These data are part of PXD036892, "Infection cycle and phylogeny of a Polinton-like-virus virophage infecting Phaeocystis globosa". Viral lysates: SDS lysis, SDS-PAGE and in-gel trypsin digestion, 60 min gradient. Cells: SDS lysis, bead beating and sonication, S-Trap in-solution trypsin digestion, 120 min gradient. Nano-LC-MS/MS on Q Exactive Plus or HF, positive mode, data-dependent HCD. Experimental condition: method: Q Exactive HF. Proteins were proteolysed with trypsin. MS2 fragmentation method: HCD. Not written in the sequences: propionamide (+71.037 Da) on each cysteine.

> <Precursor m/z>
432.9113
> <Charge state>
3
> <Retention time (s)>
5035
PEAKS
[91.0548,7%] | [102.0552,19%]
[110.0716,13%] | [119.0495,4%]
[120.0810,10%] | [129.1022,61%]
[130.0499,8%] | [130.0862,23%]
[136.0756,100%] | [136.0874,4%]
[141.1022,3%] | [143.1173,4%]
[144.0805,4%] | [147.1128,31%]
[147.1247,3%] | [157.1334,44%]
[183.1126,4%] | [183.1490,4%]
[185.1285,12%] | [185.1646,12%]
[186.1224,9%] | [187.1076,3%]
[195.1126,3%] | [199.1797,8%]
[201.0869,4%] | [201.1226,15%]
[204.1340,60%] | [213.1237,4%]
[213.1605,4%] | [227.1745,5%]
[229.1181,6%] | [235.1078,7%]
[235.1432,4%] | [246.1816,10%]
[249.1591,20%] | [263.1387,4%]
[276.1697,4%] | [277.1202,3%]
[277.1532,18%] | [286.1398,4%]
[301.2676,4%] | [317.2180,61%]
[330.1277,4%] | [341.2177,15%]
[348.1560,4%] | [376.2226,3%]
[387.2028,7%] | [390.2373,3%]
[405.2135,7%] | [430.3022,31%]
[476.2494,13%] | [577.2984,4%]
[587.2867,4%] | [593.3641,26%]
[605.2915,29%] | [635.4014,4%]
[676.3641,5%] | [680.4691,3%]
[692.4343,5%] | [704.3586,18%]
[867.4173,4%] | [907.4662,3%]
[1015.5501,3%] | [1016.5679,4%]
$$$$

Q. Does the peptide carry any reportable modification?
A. Negative.

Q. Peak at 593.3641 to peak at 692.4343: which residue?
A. The residue matching the gap of 99.0702 is valine (V), residue mass 99.0684.

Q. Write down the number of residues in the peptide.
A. The peptide is 11 residues long.

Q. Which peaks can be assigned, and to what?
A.
y1: 147.1128
y2: 204.1340
y3: 317.2180
y4: 430.3022
y5: 593.3641
y6: 692.4343
b2: 276.1697
b3: 405.2135
b4: 476.2494
b5: 605.2915
b6: 704.3586
b7: 867.4173
y1-18: 129.1022
y1-17: 130.0862
y2-18: 186.1224
y2-17: 187.1076
b3-18: 387.2028
b5-18: 587.2867
a5: 577.2984
a6: 676.3641
internal-IL-28: 199.1797
internal-EA: 201.0869
internal-EV-28: 201.1226
internal-IL: 227.1745
internal-EV: 229.1181
internal-VY-28: 235.1432
internal-YI-28: 249.1591
internal-VY: 263.1387
internal-FE: 277.1202
internal-YI: 277.1532
internal-EAE: 330.1277
internal-FEA: 348.1560
internal-VYI: 376.2226
internal-YIL: 390.2373
imm. E: 102.0552
imm. F: 120.0810
imm. Y: 136.0756

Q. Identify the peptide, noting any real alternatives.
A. KFEAEVYILGK, confident

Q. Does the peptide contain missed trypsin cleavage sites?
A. No cut occurred after K1, so the count is 1.

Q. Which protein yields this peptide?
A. Elongation factor Tu (tufA, G9FI86, Phaeocystis antarctica), residues 314 to 324 (shared; other genes: 1).

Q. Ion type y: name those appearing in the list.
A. y1, y2, y3, y4, y5 and y6.

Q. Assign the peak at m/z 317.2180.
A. Identity of m/z 317.2180: y3 - the last 3 residues (LGK), charge 1+.